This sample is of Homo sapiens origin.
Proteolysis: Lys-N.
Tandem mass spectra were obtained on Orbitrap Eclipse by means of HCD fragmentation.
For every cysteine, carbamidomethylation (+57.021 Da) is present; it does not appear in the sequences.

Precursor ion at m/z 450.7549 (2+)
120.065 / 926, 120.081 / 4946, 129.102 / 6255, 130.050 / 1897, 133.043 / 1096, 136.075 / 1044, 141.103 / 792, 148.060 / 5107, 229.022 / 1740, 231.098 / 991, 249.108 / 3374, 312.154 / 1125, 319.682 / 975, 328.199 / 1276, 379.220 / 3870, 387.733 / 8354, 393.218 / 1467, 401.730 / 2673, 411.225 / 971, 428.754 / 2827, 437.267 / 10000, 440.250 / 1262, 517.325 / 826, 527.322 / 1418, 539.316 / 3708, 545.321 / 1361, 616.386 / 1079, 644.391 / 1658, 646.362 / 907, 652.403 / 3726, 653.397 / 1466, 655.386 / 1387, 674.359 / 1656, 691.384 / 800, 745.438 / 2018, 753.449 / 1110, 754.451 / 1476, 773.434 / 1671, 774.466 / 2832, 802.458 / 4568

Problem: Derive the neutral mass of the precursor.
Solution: 899.495 Da [(m/z − 1.00728) × 2].

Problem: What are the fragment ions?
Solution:
* 148.060 = y1+ +E
* 249.108 = y2+ +T
* 440.250 = b4+
* 539.316 = b5+ +V
* 652.403 = b6+ +I
* 753.449 = b7+ +T
* 130.050 = y1-H2O+
* 231.098 = y2-H2O+
* 312.154 = int(PDV)
* 411.225 = int(PDVV)

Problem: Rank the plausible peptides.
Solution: KPDVVITE
Probability correct: 85%
Other candidates: KAPLEITE, 10%
More than one sequence is compatible with the scan.

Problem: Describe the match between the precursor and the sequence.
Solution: Error in ppm: -1.3 (calculated m/z 450.7555).